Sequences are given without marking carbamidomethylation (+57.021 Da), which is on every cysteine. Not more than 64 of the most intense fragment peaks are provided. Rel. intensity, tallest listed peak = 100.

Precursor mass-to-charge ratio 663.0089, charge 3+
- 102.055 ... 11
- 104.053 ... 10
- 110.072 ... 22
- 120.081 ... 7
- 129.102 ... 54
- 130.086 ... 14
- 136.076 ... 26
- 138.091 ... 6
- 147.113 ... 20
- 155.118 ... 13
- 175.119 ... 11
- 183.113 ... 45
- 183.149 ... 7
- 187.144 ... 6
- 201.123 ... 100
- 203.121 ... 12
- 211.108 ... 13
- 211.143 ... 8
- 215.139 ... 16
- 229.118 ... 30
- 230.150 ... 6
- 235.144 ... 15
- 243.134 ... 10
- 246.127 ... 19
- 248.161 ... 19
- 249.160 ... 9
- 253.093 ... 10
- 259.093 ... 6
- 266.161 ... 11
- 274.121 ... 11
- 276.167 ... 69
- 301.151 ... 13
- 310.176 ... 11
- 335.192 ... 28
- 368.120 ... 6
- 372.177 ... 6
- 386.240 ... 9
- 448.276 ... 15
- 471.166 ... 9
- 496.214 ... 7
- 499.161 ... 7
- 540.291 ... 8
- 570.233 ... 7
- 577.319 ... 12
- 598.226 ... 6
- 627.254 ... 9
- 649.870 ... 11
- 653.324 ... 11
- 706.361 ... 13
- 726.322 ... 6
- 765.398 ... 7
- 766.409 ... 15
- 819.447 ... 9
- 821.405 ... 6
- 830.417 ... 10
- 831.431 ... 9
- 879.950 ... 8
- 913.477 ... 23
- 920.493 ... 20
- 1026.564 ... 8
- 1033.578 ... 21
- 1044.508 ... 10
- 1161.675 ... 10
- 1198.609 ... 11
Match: EVVMDDHKLTLEELSTK (0.99)
Elemental formula: C85H143N21O31S
Intensity explained: 57%
Bond coverage: 13 of 16
Organism: Homo sapiens
Measured neutral mass: 1986.005 Da
Order taken from the database: E1-V2, M4-D6
Annotated peaks: 201.123 = a(2), 129.102 = y(1)-H2O, 229.118 = b(2), 335.192 = y(3), 110.072 = H immonium, 1033.578 = y(9), 920.493 = y(8), 147.113 = y(1), 248.161 = y(2), 215.139 = internal LT, 448.276 = y(4), 130.086 = y(1)-NH3, 211.108 = b(2)-H2O, 706.361 = y(6), 577.319 = y(5), 649.870 = y(11)++, 102.055 = a(1), 310.176 = b(3)-H2O, 266.161 = internal HK, 104.053 = M immonium, 830.417 = y(14)++, 243.134 = internal LE, 253.093 = internal DH, 1161.675 = y(10), 819.447 = y(7), 879.950 = y(15)++, 496.214 = internal DDHK, 499.161 = internal MDDH, 821.405 = y(14)-H2O++, 372.177 = internal LEE, 187.144 = internal LT-CO, 368.120 = internal DDH, 230.150 = y(2)-H2O, 259.093 = internal EE

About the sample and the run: The sample material stems from Homo sapiens. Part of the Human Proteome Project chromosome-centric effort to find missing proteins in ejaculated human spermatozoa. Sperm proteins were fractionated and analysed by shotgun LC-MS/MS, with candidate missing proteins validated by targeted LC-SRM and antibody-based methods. Experimental condition: material: ejaculated spermatozoa. The digestion used trypsin. Acquired with HCD fragmentation.